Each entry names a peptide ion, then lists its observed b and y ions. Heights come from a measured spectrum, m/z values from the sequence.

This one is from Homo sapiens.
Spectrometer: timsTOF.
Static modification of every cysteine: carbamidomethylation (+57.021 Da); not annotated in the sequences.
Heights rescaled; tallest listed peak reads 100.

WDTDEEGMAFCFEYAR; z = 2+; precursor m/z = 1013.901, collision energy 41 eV
302.11 40 <b2>; 403.16 61 <b3>; 409.22 60 <y3>; 518.19 30 <b4>; 538.26 27 <y4>
647.23 54 <b5>; 685.33 63 <y5>; 776.27 100 <b6>; 833.29 33 <b7>; 845.36 44 <y6>
964.34 53 <b8>; 992.43 21 <y7>; 1035.37 47 <b9>; 1063.47 71 <y8>; 1182.44 43 <b10>
1194.51 47 <y9>; 1251.53 19 <y10>; 1380.57 37 <y11>; 1489.54 23 <b12>; 1509.61 33 <y12>

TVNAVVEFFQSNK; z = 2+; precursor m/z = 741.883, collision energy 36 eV
315.17 94 <b3>; 348.19 92 <y3>; 386.20 91 <b4>; 476.25 89 <y4>; 485.27 100 <b5>
584.34 54 <b6>; 623.31 46 <y5>; 713.38 41 <b7>; 770.38 94 <y6>; 899.43 85 <y7>
998.49 68 <y8>; 1007.52 52 <b9>; 1097.56 100 <y9>; 1168.60 38 <y10>; 1282.64 69 <y11>

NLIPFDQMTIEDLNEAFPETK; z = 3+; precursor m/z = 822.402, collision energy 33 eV
228.13 58 <b2>; 341.22 87 <b3>; 377.20 37 <y3>; 411.21 32 <y7 2+>; 438.27 24 <b4>
474.26 83 <y4>; 585.34 39 <b5>; 621.32 81 <y5>; 646.80 42 <y11 2+>; 692.36 37 <y6>
703.35 49 <y12 2+>; 821.40 33 <y7>; 828.43 57 <b7>; 883.42 22 <y15 2+>; 935.45 46 <y8>
959.47 32 <b8>; 1048.53 23 <y9>; 1060.51 23 <b9>; 1062.99 100 <y18 2+>; 1119.54 40 <y19 2+>
1163.56 42 <y10>; 1173.60 16 <b10>; 1292.60 35 <y11>; 1506.73 26 <y13>; 1530.75 19 <b13>

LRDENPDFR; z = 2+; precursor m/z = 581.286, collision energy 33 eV
270.19 13 <b2>; 322.19 60 <y2>; 385.22 18 <b3>; 437.21 20 <y3>; 514.26 23 <b4>
534.27 10 <y4>; 628.30 28 <b5>; 648.31 20 <y5>; 777.35 25 <y6>; 840.38 100 <b7>
892.38 18 <y7>; 987.45 9 <b8>; 1048.48 10 <y8>